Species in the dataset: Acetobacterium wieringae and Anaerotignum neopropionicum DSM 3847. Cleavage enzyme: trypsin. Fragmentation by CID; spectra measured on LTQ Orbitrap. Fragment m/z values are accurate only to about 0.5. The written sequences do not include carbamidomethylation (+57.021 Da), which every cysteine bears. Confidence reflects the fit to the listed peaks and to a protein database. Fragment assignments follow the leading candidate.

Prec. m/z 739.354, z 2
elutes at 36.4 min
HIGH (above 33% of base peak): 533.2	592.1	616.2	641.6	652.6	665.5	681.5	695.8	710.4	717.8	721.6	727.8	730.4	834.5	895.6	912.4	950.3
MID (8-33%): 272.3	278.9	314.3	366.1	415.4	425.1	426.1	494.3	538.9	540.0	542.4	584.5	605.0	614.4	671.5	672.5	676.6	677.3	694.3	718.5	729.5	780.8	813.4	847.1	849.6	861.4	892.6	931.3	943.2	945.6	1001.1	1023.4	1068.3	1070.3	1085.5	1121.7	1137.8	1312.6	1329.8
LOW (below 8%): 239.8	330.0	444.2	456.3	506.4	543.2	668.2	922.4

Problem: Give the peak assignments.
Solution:
- y(6), 665.5
- y(9) +WGD, 1023.4
- b(5), 641.6
- b(7) +GD, 813.4
- b(8) +V, 912.4
- b(12), 1312.6
- precursor-H2O 2+, 730.4

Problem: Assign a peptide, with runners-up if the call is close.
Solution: IVNQWGDVGTELM[Oxidation]
Confidence in the match: 98%
Also possible: none close

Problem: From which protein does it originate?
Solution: 3-aminobutyryl-CoA ammonia lyase (kal_2, A0A136WEM1, Anaerotignum neopropionicum), residues 29 to 41; it is shared, with other genes numbering 1.

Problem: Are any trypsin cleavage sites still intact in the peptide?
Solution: None.

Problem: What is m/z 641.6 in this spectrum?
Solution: The annotation at m/z 641.6 is b(5), which stands for the first 5 residues (IVNQW), charge 1+.